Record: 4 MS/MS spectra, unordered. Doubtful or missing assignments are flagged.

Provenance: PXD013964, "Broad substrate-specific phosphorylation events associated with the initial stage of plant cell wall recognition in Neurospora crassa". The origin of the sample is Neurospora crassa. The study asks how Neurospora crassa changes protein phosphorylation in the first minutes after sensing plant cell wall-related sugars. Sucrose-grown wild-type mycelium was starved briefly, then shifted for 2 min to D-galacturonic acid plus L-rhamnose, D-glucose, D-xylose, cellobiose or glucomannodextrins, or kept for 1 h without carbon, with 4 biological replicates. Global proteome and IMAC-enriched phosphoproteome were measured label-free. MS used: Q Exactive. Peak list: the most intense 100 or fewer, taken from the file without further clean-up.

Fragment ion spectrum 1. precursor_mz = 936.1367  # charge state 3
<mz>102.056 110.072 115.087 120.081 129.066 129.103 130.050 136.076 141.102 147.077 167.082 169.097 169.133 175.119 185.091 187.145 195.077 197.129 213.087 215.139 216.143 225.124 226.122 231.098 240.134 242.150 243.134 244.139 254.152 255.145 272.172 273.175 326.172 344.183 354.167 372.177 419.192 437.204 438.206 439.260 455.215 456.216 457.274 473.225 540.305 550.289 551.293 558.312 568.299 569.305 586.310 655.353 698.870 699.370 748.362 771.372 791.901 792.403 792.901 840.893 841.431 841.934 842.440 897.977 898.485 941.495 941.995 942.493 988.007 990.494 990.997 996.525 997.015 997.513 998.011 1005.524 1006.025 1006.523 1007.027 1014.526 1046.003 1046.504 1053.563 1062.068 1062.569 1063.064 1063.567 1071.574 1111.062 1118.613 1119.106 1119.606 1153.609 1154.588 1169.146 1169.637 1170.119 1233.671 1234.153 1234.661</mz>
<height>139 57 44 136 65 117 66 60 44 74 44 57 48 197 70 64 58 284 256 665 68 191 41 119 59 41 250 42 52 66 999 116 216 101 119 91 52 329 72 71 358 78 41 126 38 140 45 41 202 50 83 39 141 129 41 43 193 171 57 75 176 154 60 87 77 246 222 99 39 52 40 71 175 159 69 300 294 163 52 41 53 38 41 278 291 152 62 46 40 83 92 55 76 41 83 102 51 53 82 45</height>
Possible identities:
1) EIETLIQSLVGESRPVSVSTGANS[Phospho]PR: 75%
2) EIETLIQSLVGESRPVSVS[Phospho]TGANSPR: 15%
3) EIETLIQSLVGESRPVS[Phospho]VSTGANSPR: 5%
The doubt is over which residue is modified.
Peak assignments for the first candidate: 102.056 (a1), 129.066 (int GA), 169.133 (int PV-CO), 175.119 (y1), 197.129 (int PV), 213.087 (int ET-H2O), 215.139 (a2), 216.143 (int SR-CO), 225.124 (b2-H2O), 231.098 (int ET), 242.150 (int IQ), 243.134 (b2), 244.139 (int SR), 255.145 (y2-NH3), 272.172 (y2), 273.175 (y2 13C), 344.183 (a3), 354.167 (b3-H2O), 372.177 (b3), 455.215 (b4-H2O), 456.216 (b4-H2O 13C), 457.274 (int IETL), 473.225 (b4), 558.312 (a5), 568.299 (b5-H2O), 569.305 (b5-H2O 13C), 586.310 (b5), 655.353 (y13-H3PO4^2), 698.870 (y14-H3PO4^2), 699.370 (y14-H3PO4^2 13C), 771.372 (y8-H3PO4), 791.901 (y16-H3PO4^2), 792.403 (y16-H3PO4^2 13C), 792.901 (y16-H3PO4^2 13C2), 840.893 (y16^2), 841.431 (y17-H3PO4^2), 841.934 (y17-H3PO4^2 13C), 842.440 (y17-H3PO4^2 13C2), 897.977 (y18-H3PO4^2), 898.485 (y18-H3PO4^2 13C), 941.495 (y19-H3PO4^2), 941.995 (y19-H3PO4^2 13C), 942.493 (y19-H3PO4^2 13C2), 990.494 (y19^2), 990.997 (y19^2 13C), 1005.524 (y20-H3PO4^2), 1006.025 (y20-H3PO4^2 13C), 1006.523 (y20-H3PO4^2 13C2), 1007.027 (y20-H3PO4^2 13C3), 1046.003 (y20-NH3^2), 1046.504 (y20-NH3^2 13C), 1062.068 (y21-H3PO4^2), 1062.569 (y21-H3PO4^2 13C), 1063.064 (y21-H3PO4^2 13C2), 1063.567 (y21-H3PO4^2 13C3), 1111.062 (y21^2), 1118.613 (b22-H2O^2), 1119.106 (b22-H2O^2 13C), 1119.606 (b22-H2O^2 13C2), 1153.609 (y12-H3PO4), 1169.146 (y23-H3PO4^2), 1169.637 (y23-H3PO4^2 13C), 1233.671 (y24-H3PO4^2), 1234.153 (y24-H3PO4^2 13C), 1234.661 (y24-H3PO4^2 13C2)

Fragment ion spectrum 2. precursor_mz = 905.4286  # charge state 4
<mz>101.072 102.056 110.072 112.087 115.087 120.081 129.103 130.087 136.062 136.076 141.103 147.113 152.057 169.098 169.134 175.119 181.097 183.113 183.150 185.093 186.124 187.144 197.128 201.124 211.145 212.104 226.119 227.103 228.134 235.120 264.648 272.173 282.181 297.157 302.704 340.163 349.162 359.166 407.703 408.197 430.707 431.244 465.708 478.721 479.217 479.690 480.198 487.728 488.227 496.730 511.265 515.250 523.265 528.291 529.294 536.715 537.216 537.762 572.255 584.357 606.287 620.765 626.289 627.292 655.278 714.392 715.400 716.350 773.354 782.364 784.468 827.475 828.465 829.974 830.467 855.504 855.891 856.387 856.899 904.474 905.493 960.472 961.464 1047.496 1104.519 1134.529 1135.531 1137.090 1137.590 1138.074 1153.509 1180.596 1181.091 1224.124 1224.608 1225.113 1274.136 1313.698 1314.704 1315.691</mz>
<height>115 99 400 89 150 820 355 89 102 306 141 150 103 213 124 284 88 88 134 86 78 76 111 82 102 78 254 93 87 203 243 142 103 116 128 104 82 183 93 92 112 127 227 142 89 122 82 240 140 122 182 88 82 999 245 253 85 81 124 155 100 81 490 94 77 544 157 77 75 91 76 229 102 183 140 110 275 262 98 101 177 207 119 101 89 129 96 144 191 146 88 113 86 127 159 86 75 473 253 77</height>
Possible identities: unidentified

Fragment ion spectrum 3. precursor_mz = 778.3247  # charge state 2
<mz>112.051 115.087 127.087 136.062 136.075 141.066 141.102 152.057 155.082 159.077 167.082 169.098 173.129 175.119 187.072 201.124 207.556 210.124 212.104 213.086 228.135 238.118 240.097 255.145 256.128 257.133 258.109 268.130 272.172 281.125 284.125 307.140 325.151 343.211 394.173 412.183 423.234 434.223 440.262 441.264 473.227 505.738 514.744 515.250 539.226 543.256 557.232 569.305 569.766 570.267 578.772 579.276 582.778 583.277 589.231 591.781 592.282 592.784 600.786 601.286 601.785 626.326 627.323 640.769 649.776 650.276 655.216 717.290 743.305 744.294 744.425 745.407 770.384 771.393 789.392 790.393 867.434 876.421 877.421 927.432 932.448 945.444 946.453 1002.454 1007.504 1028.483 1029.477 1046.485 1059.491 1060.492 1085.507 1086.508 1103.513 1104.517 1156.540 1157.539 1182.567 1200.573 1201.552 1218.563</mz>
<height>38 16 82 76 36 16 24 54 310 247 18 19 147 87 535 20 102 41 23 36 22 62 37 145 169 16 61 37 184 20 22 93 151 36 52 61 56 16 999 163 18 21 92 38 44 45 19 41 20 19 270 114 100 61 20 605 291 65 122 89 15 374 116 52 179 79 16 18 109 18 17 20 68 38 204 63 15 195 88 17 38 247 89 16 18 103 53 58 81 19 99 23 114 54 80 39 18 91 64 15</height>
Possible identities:
1) DAAPGTS[Phospho]SYGEPAPR: 95%
Molecular formula: C62H95N18O27P
Precursor error: -0.2 ppm
Explained intensity: 60%
Order not fixed by the main ion series: D1-A2, P4-G5, T6-S7
Peak assignments: 127.087 (int PG-CO), 136.075 (Imm-Y), 141.102 (int AP-CO), 155.082 (int PG), 159.077 (a2), 169.098 (int AP), 175.119 (y1), 187.072 (b2), 238.118 (int PGT-H2O), 240.097 (b3-H2O), 255.145 (y2-NH3), 256.128 (int PGT), 257.133 (int PGT 13C), 258.109 (b3), 272.172 (y2), 284.125 (int GEP), 343.211 (y3), 394.173 (b5-H2O), 412.183 (b5), 423.234 (y4-NH3), 440.262 (y4), 441.264 (y4 13C), 473.227 (y9-H3PO4^2), 569.305 (y5), 600.786 (y12-H3PO4^2), 601.286 (y12-H3PO4^2 13C), 601.785 (y12-H3PO4^2 13C2), 626.326 (y6), 627.323 (y6 13C), 640.769 (y12-H2O^2), 649.776 (y12^2), 650.276 (y12^2 13C), 789.392 (y7), 790.393 (y7 13C), 876.421 (y8), 877.421 (y8 13C), 945.444 (y9-H3PO4), 946.453 (y9-H3PO4 13C), 1046.485 (y10-H3PO4), 1103.513 (y11-H3PO4), 1104.517 (y11-H3PO4 13C), 1200.573 (y12-H3PO4)

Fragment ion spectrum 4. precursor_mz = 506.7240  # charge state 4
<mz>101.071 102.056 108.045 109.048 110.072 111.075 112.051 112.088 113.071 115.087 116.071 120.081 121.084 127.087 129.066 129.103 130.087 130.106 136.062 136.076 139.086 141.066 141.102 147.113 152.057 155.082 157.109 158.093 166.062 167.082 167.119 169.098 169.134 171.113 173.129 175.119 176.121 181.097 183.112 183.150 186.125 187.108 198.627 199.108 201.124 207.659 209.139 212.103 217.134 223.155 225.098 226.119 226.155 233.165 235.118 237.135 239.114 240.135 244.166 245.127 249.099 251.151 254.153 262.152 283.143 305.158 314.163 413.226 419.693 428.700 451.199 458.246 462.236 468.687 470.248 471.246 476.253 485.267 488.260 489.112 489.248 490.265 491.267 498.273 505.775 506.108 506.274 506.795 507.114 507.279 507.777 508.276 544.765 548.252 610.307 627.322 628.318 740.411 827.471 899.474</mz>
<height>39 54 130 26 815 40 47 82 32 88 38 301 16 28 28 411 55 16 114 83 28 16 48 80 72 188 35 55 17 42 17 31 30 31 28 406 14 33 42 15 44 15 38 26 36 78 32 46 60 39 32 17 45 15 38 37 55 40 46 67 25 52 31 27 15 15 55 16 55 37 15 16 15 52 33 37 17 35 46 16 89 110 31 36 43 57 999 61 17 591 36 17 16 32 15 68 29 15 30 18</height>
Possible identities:
1) RRT[Phospho]EES[Phospho]DIHIHSIDR: 99%
Molecular formula: C76H128N28O33P2
Precursor error: -0.2 ppm
Explained intensity: 26%
Order not fixed by the main ion series: T3-H9, S12-D14
Peak assignments: 102.056 (Imm-E), 110.072 (Imm-H), 111.075 (Imm-H 13C), 112.088 (Imm-R-NH3), 157.109 (b2^2), 158.093 (y1-NH3), 175.119 (y1), 176.121 (y1 13C), 198.627 (b3-H3PO4^2), 305.158 (y5-H2O^2), 314.163 (y5^2), 468.687 (b7-H3PO4^2), 490.265 (y4), 491.267 (y4 13C), 627.322 (y5), 628.318 (y5 13C), 740.411 (y6)